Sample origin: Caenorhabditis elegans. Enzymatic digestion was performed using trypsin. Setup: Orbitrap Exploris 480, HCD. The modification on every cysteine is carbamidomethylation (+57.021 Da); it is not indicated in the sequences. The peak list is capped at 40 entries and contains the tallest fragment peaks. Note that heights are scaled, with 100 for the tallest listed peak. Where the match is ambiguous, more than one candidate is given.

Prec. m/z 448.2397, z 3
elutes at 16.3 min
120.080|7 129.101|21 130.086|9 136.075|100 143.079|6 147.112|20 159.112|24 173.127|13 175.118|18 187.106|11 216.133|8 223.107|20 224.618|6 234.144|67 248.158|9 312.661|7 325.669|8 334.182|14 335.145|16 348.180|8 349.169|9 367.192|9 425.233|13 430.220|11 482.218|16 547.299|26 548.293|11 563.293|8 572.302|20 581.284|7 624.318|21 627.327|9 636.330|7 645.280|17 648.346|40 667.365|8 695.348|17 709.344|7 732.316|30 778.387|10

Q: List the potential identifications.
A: AQRPNGATVLCR (near certain, 99%)

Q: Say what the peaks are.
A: 175.118 y1 | 224.618 y3++ | 312.661 b6++ | 335.145 y2 | 348.180 b7++ | 430.220 y3-H2O | 547.299 y4 | 563.293 y10-H2O++ | 572.302 y10++ | 624.318 b6 | 627.327 y11-H2O++ | 636.330 y11++ | 648.346 y5 | 695.348 b7 | 778.387 b8-H2O

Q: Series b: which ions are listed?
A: b6 and b7.

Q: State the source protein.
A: Phosphatidylinositol-4,5-bisphosphate 4-phosphatase (pipp-4p, A0ACB0DPY6), residues 51 to 62.

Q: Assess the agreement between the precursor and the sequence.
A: Against the calculated m/z of 448.2385, the error is +2.8 ppm.

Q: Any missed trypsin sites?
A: Count: 0.